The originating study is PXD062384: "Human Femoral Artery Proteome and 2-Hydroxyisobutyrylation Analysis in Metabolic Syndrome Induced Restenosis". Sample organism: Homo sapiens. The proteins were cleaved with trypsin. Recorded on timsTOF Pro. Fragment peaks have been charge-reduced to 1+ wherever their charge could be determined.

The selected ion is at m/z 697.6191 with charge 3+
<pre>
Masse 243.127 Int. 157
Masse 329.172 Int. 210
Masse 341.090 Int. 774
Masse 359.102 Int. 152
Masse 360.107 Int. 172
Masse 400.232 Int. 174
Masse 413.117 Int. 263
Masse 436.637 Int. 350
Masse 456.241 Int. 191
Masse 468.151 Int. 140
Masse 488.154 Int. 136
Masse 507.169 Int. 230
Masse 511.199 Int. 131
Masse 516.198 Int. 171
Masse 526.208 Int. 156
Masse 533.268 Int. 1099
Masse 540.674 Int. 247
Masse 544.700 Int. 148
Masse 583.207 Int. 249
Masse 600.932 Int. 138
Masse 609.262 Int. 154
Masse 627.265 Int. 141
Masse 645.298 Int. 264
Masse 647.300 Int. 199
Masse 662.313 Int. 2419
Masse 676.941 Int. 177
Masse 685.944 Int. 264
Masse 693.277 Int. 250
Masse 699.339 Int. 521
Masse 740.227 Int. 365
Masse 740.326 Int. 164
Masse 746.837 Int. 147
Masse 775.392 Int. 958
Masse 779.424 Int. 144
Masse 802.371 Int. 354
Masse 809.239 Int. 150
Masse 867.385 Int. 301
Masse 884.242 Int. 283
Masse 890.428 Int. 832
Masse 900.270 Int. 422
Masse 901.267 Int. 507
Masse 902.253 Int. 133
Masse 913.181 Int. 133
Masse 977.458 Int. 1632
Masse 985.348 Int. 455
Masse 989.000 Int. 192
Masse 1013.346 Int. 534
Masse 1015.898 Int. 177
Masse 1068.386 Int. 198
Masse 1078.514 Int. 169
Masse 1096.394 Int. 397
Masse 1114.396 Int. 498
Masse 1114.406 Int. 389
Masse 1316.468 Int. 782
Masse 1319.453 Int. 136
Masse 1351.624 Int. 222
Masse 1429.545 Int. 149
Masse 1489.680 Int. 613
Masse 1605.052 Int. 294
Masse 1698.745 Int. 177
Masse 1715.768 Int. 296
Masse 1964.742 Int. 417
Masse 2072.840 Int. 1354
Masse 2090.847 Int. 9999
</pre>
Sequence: C[+57.0215]SQ[-17.0265]EDHC[+57.0215]LTSDLEDDRK, probability 0.75
Measured neutral mass: 2089.835 Da
Fragment matches: 2090.847 is prec, 662.313 is y5, 977.458 is y8, 533.268 is y4, 775.392 is y6, 890.428 is y7, 1316.468 is b11, 341.090 is b3-18, 1013.346 is b8, 1114.396 is b9, 985.348 is a8, 900.270 is b7, 1096.394 is b9-18, 740.227 is b6, 507.169 is b8^2, 1351.624 is y11, 400.232 is y3-18, 360.107 is EDD internal, 1078.514 is y9, 526.208 is DHC[+57.0215]L internal, 359.102 is b3, 1429.545 is b12, 488.154 is b4